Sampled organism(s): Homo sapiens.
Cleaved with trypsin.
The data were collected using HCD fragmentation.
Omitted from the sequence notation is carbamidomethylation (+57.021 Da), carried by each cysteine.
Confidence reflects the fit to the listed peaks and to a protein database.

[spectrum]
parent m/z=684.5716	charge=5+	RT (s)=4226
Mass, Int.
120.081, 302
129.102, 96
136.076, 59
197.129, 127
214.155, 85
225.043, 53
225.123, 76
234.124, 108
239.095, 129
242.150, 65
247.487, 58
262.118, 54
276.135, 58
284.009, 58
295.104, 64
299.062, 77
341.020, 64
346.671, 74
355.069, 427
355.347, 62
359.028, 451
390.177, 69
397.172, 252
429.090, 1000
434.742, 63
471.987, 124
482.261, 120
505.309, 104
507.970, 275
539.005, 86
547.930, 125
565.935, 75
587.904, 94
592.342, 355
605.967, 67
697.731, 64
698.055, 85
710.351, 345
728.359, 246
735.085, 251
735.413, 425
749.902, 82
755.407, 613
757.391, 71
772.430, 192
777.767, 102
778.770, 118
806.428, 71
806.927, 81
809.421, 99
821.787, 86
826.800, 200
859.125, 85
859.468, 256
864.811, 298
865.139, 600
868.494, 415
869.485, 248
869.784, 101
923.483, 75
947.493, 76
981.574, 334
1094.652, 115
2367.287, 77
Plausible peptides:
1. QIDGIGSGVNFQLNNQHKFNILILYSTTRK [fairly high, 90%]
Mods: none | Theoretical neutral mass: 3417.8157 Da | Mass error: +1.7 ppm | Share of listed intensity explained: 50% | Protein: F-box only protein 4 (FBXO4, Q9UKT5) | Protein's organism: Homo sapiens | Residues whose order the peaks leave open: Q1-I2, D3-G8, L13-I21, T27-K30
Fragment annotation:
* 120.081 = F immonium
* 129.102 = y1-18
* 136.076 = Y immonium
* 214.155 = a2
* 225.123 = b2-17
* 242.150 = b2
* 390.177 = internal NFQ
* 397.172 = b4-17
* 434.742 = y7^2
* 505.309 = y4
* 592.342 = y5
* 710.351 = b8-18
* 728.359 = b8
* 735.085 = y18^3
* 735.413 = y18^3 M+1
* 755.407 = y6
* 777.767 = y19^3
* 809.421 = b9-18
* 826.800 = y20^3
* 864.811 = y21^3
* 865.139 = y21^3 M+1
* 868.494 = y7
* 981.574 = y8
* 1094.652 = y9